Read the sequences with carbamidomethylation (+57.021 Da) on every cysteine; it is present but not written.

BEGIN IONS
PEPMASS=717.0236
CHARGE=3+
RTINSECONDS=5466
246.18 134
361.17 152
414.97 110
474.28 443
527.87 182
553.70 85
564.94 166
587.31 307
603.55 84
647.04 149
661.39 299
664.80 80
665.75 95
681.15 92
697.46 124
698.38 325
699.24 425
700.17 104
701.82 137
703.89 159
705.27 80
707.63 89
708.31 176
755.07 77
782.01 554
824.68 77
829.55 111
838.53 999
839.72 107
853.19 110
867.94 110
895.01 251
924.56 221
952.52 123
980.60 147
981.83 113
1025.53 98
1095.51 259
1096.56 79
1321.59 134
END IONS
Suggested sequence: DWLAEHIDDPEIQIIDAR (high)
Mods: none
Elemental formula: C95H145N25O32
Monoisotopic mass: 2148.0487 Da
Intensity explained: 73%
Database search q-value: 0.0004
Protein: 3-mercaptopyruvate sulfurtransferase (sseA, P58388)
Organism: Escherichia coli
Cleavage: one end was not made by the enzyme
Assigned peaks:
246.18  y2
361.17  y3
414.97  y7²⁺
474.28  y4
527.87  y9²⁺
587.31  y5
661.39  b11²⁺
697.46  y6-H2O
698.38  y6-NH3
699.24  y12²⁺
782.01  b13²⁺
829.55  b14-H2O²⁺
838.53  b14²⁺
867.94  y15²⁺
895.01  b15²⁺
924.56  y16²⁺
952.52  b16²⁺ or a8
980.60  b8
1095.51  b9
1096.56  b9 isotope
1321.59  b11

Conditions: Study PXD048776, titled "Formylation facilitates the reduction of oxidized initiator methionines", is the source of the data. The sample comes from Escherichia coli. The study asks how formylation or acetylation of initiator methionines affects their oxidation and their enzymatic reduction by methionine sulfoxide reductases. These two runs appear to be in vitro assays of a formylated MobB N-terminal substrate reduced by MsrA or by MsrB. Sample details: method: C18 nanoLC, Orbitrap Fusion Lumos, positive mode, DDA CID. Digest: trypsin. MS2 fragmentation method: CID. MS2 resolution: low (0.5 m/z tolerance).